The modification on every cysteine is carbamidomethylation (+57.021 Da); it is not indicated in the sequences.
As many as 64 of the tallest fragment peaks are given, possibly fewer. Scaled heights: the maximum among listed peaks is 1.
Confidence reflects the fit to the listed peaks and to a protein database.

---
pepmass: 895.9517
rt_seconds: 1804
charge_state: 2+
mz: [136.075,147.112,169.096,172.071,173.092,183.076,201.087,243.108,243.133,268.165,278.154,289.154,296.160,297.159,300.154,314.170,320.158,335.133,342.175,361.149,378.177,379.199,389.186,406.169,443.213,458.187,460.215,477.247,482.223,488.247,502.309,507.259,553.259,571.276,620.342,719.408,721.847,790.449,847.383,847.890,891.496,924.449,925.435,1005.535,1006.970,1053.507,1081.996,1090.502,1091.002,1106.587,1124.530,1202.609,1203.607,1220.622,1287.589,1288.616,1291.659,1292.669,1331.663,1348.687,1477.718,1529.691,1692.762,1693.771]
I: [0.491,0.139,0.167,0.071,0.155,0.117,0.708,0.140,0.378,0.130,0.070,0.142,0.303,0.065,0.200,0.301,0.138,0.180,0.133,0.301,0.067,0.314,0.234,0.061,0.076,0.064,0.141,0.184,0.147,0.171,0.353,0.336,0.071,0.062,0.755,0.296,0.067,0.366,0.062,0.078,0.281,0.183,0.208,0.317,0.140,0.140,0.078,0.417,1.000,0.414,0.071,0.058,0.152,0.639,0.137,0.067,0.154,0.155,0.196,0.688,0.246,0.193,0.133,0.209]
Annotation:
* 620.342 = y5
* 201.087 = b2
* 1348.687 = y13
* 1220.622 = y11
* 1106.587 = y10
* 243.133 = int LE
* 790.449 = y7
* 507.259 = y4
* 1005.535 = y9
* 379.199 = y3
* 296.160 = b3-18
* 314.170 = b3
* 719.408 = y6
* 891.496 = y8
* 1477.718 = y14
* 300.154 = int LEG
* 1331.663 = y13-17
* 173.092 = a2
* 1292.669 = y12 isotope
* 1291.659 = y12
* 1203.607 = y11-17
* 482.223 = b5-18
* 243.108 = int GAN
* 147.112 = y1
* 183.076 = b2-18
* 443.213 = b4
* 553.259 = b6-18
* 278.154 = y2
* 571.276 = b6
* 1202.609 = y11-18
Suggested sequence: EALEGANTNTAVLQTMK, near certain, 99%
Molecular formula: C74H127N21O28S | Calculated mass: 1789.8880 Da | Explained intensity: 57% | Bonds covered: 15 of 16 | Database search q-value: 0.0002 | Neutral mass: 1789.889 Da | Residues whose order the peaks leave open: E1-A2

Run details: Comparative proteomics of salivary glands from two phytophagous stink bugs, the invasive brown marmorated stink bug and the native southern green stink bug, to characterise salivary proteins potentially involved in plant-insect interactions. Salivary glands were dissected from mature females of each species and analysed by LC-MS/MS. Salivary glands of four mature females per species dissected, sonicated in extraction buffer, centrifuged; reduced, alkylated, 2D Clean-Up Kit, in-solution trypsin digestion; nanoLC-ESI Q Exactive Plus, positive mode. Recorded for this sample: material: salivary glands (mature females); extract: soluble protein, trypsin digest. Digestion protease: trypsin. Spectra from Q Exactive Plus.